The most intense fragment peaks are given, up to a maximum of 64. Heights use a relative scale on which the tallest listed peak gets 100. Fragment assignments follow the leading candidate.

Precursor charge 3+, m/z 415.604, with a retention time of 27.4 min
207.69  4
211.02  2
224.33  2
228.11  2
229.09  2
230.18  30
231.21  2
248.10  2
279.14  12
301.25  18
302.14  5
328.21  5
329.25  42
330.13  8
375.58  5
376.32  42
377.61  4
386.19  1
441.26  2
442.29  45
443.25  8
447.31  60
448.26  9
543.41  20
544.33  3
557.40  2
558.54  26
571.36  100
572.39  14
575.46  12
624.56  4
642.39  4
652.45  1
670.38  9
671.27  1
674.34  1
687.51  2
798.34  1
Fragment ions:
376.32,y1
447.31,y2
575.46,y3
329.25,b1
442.29,b2
571.36,b3
670.38,b4
557.40,y3-H2O
301.25,a1
543.41,a3
443.25,b2 M+1
448.26,y2 M+1
572.39,b3 M+1
671.27,b4 M+1
Candidate peptides:
* (+229.16)-VIEVQAK(+229.16)	99%
Explained intensity: 75%
Cleavages seen: 6 of 6
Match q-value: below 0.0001
Measured neutral mass: 1243.790 Da

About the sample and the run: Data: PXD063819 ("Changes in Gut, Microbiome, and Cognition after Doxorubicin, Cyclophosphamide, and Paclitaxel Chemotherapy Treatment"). The sample comes from Mus musculus. Mice were treated with chemotherapy (doxorubicin, cyclophosphamide and paclitaxel) to relate intestinal inflammation, gut microbiome changes and cognitive changes. Proteins were quantified in one TMT multiplex combining treated and control samples, split into basic-pH super-fractions. Peptides were generated by digestion with trypsin. Run on Orbitrap Eclipse. Fragments were measured at unit resolution, so match them within 0.5 m/z.